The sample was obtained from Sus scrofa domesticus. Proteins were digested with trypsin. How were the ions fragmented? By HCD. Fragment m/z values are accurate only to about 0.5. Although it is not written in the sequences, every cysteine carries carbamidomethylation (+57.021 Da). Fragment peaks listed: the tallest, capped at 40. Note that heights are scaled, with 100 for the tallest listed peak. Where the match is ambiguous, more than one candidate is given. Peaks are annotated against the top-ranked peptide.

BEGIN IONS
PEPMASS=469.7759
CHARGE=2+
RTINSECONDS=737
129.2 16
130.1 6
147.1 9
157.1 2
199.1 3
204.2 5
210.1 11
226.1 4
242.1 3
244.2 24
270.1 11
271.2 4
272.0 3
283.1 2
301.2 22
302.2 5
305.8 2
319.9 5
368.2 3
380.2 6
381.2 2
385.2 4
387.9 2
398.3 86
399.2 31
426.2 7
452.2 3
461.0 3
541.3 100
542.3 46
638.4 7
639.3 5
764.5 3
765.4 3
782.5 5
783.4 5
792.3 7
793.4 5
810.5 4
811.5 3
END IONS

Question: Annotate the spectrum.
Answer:
* 129.2 = a2 or y1-H2O
* 147.1 = y1
* 157.1 = b2
* 204.2 = y2
* 270.1 = b3
* 283.1 = y3-H2O
* 301.2 = y3
* 380.2 = y4-H2O
* 398.3 = y4
* 399.2 = y4 isotope
* 426.2 = b4
* 541.3 = b5
* 542.3 = b5 isotope
* 638.4 = b6
* 765.4 = y7-NH3
* 782.5 = y7
* 792.3 = b8

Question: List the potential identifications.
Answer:
- GVLRDPPGK: 0.99